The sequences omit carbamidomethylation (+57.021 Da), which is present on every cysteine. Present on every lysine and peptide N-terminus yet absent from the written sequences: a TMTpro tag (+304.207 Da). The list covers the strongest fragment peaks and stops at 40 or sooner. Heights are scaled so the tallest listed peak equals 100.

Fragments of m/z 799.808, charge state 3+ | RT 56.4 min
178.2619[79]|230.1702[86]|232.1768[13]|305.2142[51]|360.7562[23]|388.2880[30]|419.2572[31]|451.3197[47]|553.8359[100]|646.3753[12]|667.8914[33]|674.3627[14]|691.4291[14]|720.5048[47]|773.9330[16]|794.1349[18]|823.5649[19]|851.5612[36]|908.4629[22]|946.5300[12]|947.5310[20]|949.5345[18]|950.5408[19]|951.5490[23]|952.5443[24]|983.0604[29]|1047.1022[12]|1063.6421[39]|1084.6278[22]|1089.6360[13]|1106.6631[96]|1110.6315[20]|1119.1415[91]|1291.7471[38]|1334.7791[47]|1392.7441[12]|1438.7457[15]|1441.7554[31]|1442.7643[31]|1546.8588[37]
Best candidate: NKPDIDAWELRK [99%]
Molecular formula: C90[13C]21H180N22[15N]6O29; Share of listed intensity explained: 53%; Bond coverage: 6 of 11; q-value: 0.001; From protein: Cytochrome c oxidase subunit 5A, mitochondrial (Cox5a, P12787); Protein positions: 57-68; Residues whose order the peaks leave open: P3-D4, I5-D6, A7-E9, L10-R11
Fragment matches:
y6^2 553.8359
y6 1106.6631
intact tag 305.2142
y1 451.3197
y8 1334.7791
y3 720.5048
b4 1063.6421
b6 1291.7471
y10 1546.8588
b2 851.5612
y8^2 667.8914
b1 419.2572
y3^2 360.7562
a2 823.5649
precursor-NH3^3 794.1349
y10^2 773.9330
y6-NH3 1089.6360
b6^2 646.3753

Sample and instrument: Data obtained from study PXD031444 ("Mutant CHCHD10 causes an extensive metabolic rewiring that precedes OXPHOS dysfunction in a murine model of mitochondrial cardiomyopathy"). Taxonomy: Mus musculus. The proteins were cleaved with trypsin. Run on Orbitrap Fusion Lumos, fragmented with HCD.